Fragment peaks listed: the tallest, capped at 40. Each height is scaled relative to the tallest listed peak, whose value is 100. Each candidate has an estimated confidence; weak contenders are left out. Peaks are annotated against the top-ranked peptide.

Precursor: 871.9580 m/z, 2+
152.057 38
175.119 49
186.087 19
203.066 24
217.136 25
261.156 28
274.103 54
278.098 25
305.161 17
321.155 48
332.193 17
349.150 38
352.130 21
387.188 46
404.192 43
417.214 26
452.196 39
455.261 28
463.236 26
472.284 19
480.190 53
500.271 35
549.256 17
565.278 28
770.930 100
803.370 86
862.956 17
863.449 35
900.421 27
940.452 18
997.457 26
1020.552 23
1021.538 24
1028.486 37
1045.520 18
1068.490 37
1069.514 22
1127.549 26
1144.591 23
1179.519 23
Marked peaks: 175.119 = y1+ +R, 1045.520 = y10+, 1144.591 = y11+ +V, 770.930 = y15++, 203.066 = b2+ +SD, 274.103 = b3+ +A, 387.188 = b4+ +L, 500.271 = b5+ +L, 803.370 = y7-NH3+, 900.421 = y8-NH3+, 1028.486 = y10-NH3+, 1127.549 = y11-NH3+, 862.956 = prec-H2O++, 863.449 = prec-NH3++
Best match: SDALLVVGAPNSSNSRR - high, 90%
Calculated monoisotopic mass: 1741.9071 Da
Mass error: -3.2 ppm
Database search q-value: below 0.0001
Species: Ruegeria pomeroyi
Probably co-isolated: GAGFTLQAGHPNEMAGGK, charge 2, m/z 871.91; its peaks: 186.087 = b3+, 261.156 = y3+, 332.193 = y4+, 463.236 = y5+, 997.457 = y10+, 1068.490 = y11+

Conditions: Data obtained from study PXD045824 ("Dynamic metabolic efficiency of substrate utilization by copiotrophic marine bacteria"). The study covers Alteromonas macleodii and Ruegeria pomeroyi DSS-3. Sample conditions: strain: DSS-3; material: cells; medium: glucose + acetate. Cleavage enzyme: trypsin. The instrument in this experiment was Orbitrap Fusion.